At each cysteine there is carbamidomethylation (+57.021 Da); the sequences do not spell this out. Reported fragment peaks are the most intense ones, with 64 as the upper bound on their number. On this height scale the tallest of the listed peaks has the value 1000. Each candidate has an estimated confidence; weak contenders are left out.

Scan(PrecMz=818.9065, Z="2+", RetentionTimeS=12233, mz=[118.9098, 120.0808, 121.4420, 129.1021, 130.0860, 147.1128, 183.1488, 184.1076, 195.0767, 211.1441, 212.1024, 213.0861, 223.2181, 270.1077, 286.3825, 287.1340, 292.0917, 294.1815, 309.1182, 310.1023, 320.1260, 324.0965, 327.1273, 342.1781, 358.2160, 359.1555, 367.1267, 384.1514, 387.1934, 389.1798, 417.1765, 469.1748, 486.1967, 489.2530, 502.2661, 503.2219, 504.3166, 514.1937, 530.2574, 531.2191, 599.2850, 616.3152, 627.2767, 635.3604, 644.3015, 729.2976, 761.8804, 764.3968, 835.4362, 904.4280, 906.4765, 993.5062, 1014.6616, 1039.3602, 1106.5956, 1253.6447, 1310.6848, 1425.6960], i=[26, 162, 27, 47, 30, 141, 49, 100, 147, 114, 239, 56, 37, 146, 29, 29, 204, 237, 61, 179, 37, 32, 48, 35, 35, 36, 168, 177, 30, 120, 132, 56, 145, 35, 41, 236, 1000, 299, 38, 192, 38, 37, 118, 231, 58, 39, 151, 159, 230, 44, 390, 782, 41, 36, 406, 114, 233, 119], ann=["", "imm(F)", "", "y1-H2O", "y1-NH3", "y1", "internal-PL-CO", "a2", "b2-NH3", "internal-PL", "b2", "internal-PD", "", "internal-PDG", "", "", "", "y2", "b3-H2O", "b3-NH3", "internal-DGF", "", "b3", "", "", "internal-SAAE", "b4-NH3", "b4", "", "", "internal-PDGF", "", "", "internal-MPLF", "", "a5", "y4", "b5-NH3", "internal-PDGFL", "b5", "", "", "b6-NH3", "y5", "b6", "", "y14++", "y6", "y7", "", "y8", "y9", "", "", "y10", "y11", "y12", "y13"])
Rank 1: NPDGFLSAAEMPLFK 99%
Chemical formula: C75H113N17O22S
Explained intensity: 87%
Bonds covered: 13 of 14
Protein: Protein GPR108 (GPR108, Q9NPR9)
Measured neutral mass: 1635.798 Da
Order not fixed by the main ion series: P12-L13

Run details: Organism(s): Homo sapiens. Experimental condition: method: Q Exactive, LC-MS/MS. Cleaved with trypsin. How were the ions fragmented? By HCD.